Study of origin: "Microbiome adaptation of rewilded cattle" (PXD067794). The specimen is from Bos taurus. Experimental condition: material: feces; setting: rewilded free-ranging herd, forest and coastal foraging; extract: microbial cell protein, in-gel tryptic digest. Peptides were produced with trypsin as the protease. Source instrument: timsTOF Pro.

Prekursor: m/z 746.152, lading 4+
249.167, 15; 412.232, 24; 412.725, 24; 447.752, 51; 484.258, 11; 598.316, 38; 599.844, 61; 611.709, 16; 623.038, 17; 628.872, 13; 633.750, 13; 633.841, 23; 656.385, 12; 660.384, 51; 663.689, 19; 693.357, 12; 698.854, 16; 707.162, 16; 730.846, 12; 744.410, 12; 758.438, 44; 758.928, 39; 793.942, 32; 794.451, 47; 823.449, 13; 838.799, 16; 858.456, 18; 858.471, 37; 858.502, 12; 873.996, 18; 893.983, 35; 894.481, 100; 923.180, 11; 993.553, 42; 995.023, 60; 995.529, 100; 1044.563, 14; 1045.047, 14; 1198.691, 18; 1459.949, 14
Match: GHAAPILYAVW(ox)AEAGFLPESELLNLRK [0.40]; else something else [0.60]
Neutral mass: 2980.579 Da
Explained peaks: b8++ 412.232, b9++ 447.752, b11++ 598.316, y10++ 599.844, b12++ 633.841, y11++ 656.385, b7 660.384, y17+++ 663.689, y13++ 758.438, y14++ 793.942, y14++ isotope 794.451, b8 823.449, y15++ 858.471, y16++ 893.983, b9 894.481, b10 993.553, y17++ 995.023, y17++ isotope 995.529, y18++ 1044.563, y10 1198.691